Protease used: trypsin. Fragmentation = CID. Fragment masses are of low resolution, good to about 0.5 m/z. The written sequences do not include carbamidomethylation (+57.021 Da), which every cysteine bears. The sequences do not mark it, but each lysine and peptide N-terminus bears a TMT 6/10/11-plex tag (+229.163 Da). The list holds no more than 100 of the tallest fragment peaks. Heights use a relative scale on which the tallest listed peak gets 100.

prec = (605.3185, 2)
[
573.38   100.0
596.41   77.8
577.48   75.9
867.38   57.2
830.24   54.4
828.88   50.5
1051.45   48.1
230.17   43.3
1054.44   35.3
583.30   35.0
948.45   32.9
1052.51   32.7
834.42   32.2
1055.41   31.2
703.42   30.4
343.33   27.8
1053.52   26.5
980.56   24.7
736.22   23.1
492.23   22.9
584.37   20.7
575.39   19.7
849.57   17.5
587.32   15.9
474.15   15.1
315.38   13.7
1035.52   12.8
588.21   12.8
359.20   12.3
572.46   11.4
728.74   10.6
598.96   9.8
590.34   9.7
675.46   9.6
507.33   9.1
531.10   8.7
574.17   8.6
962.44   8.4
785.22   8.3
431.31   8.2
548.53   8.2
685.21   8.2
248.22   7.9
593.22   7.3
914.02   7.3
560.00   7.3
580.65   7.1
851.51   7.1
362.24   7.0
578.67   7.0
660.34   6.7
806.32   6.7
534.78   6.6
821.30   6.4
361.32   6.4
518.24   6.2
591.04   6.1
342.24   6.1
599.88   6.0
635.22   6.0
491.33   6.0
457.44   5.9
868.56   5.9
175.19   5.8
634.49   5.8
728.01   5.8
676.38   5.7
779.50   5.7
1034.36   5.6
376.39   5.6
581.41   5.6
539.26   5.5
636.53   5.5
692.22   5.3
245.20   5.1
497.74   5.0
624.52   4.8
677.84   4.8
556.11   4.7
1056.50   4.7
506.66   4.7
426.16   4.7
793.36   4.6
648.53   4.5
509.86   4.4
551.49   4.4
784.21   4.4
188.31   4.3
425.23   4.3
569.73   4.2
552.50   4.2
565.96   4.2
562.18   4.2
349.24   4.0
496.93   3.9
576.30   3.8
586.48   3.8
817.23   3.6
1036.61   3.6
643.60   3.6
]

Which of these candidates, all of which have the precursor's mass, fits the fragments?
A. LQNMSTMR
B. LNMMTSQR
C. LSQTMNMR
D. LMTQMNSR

Selected: D, LMTQMNSR. b and y ion matches: 4 for A, 7 for B, 5 for C and 13 for D.

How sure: very high
Ion assignments:
y1	175.19
a1	315.38
b1	343.33
y3-NH3	359.20
b2	474.15
y4	507.33
b3	575.39
b3 isotope	576.30
precursor-H2O++	596.41
y5	635.22
b4	703.42
y6	736.22
b5	834.42
y7	867.38
y7 isotope	868.56
b6	948.45
b7	1035.52
b7 isotope	1036.61